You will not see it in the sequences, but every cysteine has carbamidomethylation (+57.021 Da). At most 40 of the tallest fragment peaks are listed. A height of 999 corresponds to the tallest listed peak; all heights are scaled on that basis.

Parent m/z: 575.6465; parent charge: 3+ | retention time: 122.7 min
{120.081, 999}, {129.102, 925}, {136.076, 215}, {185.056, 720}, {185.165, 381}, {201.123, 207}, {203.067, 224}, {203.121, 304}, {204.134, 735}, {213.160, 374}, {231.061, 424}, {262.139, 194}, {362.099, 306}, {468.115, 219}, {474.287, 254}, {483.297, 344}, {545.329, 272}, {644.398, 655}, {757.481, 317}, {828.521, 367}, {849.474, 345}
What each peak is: {"y1-H2O": 129.102, "int. VL-CO": 185.165, "a2": 203.067, "y2": 204.134, "int. VL": 213.160, "b2": 231.061, "b3": 362.099, "y9-H2O 2+": 474.287, "y9 2+": 483.297, "y6": 644.398, "y7": 757.481, "y8": 828.521}
Best candidate: DDMVLVSHALLDLVGK (90%)
Modified residues: none
Precursor error: -0.1 ppm
Backbone bonds with an ion: 7 of 15
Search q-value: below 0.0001
Taxon: Streptococcus mutans
Stretches of unproven order: V4-S7, L11-V14, G15-K16

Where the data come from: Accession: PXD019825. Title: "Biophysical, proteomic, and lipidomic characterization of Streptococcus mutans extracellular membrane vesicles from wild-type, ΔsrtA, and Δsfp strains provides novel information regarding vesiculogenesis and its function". Origin (species): Streptococcus mutans serotype C. Sample conditions: material: cytoplasmic membrane; medium: Terleckyj defined medium; genotype: sfp deletion. Protease for the digest: trypsin. Measurements were performed with Q Exactive HF as the instrument.